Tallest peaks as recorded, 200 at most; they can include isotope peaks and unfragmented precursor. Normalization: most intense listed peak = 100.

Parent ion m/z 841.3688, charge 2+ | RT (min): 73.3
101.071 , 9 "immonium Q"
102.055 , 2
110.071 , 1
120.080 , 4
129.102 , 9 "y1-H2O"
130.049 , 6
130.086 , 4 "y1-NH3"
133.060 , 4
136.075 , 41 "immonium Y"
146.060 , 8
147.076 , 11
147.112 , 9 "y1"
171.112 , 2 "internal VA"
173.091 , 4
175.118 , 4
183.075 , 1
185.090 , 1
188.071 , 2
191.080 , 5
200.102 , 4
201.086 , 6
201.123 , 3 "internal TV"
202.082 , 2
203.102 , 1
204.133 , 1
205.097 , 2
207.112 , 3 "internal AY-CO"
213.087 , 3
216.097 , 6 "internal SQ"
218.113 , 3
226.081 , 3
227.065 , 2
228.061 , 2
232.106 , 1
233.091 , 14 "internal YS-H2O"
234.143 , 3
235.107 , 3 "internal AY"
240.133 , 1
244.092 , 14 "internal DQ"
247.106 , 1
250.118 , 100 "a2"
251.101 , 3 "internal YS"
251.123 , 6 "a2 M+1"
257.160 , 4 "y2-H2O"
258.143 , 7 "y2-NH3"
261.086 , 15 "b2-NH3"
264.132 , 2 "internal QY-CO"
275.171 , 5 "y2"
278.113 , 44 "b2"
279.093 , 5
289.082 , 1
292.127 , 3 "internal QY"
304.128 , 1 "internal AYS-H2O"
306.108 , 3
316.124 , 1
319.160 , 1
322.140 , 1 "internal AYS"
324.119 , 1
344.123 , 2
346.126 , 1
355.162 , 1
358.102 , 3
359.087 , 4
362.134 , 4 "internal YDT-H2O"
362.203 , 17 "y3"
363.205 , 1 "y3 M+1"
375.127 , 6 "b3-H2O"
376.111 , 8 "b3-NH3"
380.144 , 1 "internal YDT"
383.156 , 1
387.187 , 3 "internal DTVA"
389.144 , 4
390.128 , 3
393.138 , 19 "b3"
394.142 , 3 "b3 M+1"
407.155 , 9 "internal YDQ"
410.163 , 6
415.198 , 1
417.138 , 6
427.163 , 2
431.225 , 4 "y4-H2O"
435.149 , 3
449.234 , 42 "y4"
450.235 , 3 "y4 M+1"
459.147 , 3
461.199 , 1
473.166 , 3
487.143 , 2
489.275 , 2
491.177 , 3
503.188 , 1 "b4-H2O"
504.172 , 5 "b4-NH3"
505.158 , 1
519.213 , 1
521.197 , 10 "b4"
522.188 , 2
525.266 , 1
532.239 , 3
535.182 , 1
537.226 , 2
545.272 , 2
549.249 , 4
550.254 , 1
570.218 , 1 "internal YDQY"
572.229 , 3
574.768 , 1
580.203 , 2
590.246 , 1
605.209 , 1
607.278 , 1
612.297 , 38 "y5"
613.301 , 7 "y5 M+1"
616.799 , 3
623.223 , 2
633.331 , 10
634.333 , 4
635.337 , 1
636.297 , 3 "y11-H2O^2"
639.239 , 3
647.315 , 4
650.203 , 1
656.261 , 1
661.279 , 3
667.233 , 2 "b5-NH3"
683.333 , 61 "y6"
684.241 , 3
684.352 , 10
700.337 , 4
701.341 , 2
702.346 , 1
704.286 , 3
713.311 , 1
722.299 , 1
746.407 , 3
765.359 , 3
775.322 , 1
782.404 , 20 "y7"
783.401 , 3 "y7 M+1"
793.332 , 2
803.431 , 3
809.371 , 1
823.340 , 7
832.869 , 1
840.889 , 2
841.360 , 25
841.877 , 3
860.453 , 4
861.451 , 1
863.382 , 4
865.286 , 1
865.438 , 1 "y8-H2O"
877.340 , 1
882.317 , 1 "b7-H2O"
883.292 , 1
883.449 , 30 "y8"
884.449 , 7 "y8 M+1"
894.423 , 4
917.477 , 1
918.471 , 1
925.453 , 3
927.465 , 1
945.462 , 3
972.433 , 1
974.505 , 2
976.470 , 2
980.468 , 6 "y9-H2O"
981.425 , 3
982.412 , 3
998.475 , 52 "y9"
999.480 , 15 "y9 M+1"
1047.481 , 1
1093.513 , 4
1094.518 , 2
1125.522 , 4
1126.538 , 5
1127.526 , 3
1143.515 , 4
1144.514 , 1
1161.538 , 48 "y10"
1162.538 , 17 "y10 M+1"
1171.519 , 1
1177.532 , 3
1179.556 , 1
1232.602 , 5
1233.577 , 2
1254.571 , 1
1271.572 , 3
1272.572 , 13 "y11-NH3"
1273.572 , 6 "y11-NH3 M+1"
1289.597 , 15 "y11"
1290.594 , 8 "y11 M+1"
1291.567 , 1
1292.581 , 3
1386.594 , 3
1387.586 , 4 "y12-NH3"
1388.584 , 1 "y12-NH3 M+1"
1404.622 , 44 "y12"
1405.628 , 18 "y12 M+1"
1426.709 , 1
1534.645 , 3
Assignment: NYDQYDTVAYSSQK
Probability: 99%
Modified residues: none
Elemental formula: C73H104N18O28
Error: -2.2 ppm
Share of listed intensity explained: 70%
Source protein: Lipoprotein (VC_0973, Q9KTC9)
Location: 95-108
Precursor neutral mass: 1680.723 Da
Order not shown by the fragments: N1-Y2

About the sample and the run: Derived from Vibrio cholerae O1 biovar El Tor str. N16961. Recorded for this sample: material: cell lysate immunoprecipitate; genotype: wild type with SPA-tagged vcdP over-expression plasmid; treatment: anti-FLAG pull-down; medium: LB; time: mid-log phase. The proteins had been digested by trypsin. Acquisition details: instrument Q Exactive Plus, fragmentation HCD.